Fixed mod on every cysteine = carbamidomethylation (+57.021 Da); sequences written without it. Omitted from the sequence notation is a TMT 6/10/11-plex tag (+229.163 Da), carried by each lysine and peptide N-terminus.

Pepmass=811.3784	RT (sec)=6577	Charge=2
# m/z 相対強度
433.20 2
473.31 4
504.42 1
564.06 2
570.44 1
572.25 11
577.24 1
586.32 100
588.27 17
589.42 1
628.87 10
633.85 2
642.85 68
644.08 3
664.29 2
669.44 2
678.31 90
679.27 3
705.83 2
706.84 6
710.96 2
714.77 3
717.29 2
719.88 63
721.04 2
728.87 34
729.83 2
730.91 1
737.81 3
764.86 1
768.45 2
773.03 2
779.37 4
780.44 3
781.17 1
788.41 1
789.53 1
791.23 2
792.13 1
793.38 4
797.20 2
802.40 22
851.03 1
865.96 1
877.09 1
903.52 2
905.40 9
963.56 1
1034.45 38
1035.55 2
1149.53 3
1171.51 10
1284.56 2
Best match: QDDMWEHIATF, probability 99%
Modifications: only the fixed ones
Molecular formula: C70[13C]4H105N16[15N]O22S
Precursor mass error: -1.4 ppm
Matched intensity: 83%
Taxon: Homo sapiens
Precursor neutral mass: 1620.742 Da
Residues whose order the peaks leave open: Q1-D2, E6-H7
What each peak is:
- 473.31: b(2)
- 586.32: b(7)²⁺
- 588.27: b(3) or y(5)
- 642.85: b(8)²⁺
- 678.31: b(9)²⁺
- 719.88: b(10)-H2O²⁺
- 728.87: b(10)²⁺
- 802.40: prec-H2O²⁺
- 903.52: y(7)
- 905.40: b(5)
- 1034.45: y(8)
- 1035.55: y(8)+i
- 1149.53: y(9)
- 1171.51: b(7)
- 1284.56: b(8)

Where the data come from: organism=Homo sapiens. Experimental condition: fraction: 18. Proteins were digested with trypsin. Run on Orbitrap Fusion Lumos, fragmented with CID. Fragment tolerance: 0.5 m/z.